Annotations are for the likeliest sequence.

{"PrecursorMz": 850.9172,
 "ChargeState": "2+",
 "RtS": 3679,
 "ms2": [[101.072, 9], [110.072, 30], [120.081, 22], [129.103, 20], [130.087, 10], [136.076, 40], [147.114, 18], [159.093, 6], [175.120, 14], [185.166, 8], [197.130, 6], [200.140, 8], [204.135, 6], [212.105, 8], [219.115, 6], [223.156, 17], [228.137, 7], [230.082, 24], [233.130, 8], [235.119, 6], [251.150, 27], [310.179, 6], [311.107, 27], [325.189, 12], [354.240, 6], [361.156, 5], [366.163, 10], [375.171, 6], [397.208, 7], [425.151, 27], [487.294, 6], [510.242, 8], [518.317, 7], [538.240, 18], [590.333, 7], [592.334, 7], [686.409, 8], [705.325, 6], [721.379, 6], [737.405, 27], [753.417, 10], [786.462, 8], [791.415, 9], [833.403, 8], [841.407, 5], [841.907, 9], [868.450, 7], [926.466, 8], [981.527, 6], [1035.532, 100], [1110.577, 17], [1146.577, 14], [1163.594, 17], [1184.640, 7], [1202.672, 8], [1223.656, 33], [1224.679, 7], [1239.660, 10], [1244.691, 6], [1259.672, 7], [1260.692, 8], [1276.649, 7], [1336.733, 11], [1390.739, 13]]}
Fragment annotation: y_1 at 175.120 | y_4 at 518.317 | y_7 at 791.415 | y_9 at 1035.532 | y_10 at 1163.594 | y_12 at 1390.739 | b_2 at 311.107 | b_3 at 425.151 | b_4 at 538.240 | y_10-NH3 at 1146.577 | y_11-NH3 at 1259.672 | b_3-CH4SO at 361.156 | a_4 at 510.242 | precursor-H2O 2+ at 841.907 | internal M[Oxidation]NL at 375.171 | imm(Q) at 101.072 | imm(F) at 120.081 | imm(Y) at 136.076
Match: YM[Oxidation]NLQPFGTDVMLR (99%)
PTMs: oxidation on M2
Calculated mass: 1699.8062 Da
Error: +8.0 ppm
Share of listed intensity explained: 42%
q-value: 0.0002
Protein: LETM1 domain-containing protein YLH47, mitochondrial (YLH47, Q06493)
Order not fixed by the main ion series: Y1-M2, P6-F7, G8-D10, V11-L13

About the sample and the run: Taxonomy: Saccharomyces cerevisiae. Conditions of this sample: material: mitochondria; genotype: wild type; method: Orbitrap Exploris 480, DDA positive mode. Peptides were produced with trypsin as the protease. Fragmentation mode: HCD.